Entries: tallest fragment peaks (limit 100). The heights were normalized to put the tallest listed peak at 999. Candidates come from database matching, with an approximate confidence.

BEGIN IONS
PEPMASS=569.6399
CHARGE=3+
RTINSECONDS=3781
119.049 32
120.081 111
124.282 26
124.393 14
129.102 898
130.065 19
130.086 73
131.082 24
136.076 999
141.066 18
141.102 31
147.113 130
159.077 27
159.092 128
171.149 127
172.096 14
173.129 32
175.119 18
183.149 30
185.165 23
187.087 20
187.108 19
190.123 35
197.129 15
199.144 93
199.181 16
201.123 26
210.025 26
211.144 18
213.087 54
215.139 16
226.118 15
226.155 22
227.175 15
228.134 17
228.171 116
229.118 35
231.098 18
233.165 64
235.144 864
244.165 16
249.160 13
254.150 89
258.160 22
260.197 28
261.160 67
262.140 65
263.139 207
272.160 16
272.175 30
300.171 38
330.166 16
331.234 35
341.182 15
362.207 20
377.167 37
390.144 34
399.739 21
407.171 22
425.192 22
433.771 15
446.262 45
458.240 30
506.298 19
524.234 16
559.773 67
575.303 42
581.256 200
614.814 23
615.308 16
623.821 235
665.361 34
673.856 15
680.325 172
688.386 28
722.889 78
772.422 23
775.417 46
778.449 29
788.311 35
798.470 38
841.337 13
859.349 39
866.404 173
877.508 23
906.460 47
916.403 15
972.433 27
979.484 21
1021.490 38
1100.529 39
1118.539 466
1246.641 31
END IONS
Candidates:
- YVVVKPDMSLEDAIK (high, 99%)
Elemental formula: C77H127N17O24S
Mass error: +1.1 ppm
Intensity explained: 72%
Precursor neutral mass: 1705.898 Da
Residues the ladder does not order: none
Annotation:
- 147.113: y1
- 260.197: y2
- 331.234: y3
- 446.262: y4
- 575.303: y5
- 688.386: y6
- 775.417: y7
- 906.460: y8
- 1021.490: y9
- 1118.539: y10
- 559.773: y10++
- 1246.641: y11
- 623.821: y11++
- 722.889: y13++
- 772.422: y14++
- 263.139: b2
- 362.207: b3
- 129.102: y1-H2O
- 130.086: y1-NH3
- 1100.529: y10-H2O
- 614.814: y11-H2O++
- 615.308: y11-NH3++
- 458.240: b8-NH3++
- 680.325: b12-NH3++
- 235.144: a2
- 171.149: int VV-CO
- 173.129: int SL-CO
- 199.144: int VV
- 201.123: int SL
- 213.087: int PD
- 226.155: int KP
- 228.171: int VK
- 330.166: int SLE
- 341.182: int KPD
- 136.076: imm. Y

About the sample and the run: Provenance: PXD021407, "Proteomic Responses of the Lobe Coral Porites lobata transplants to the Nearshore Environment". Organism of origin: Porites lobata. Sample details: material: coral fragment; extract: host S9 post-mitochondrial protein fraction, tryptic digest. The sample was digested using trypsin. How were the spectra acquired? On Q Exactive, using HCD.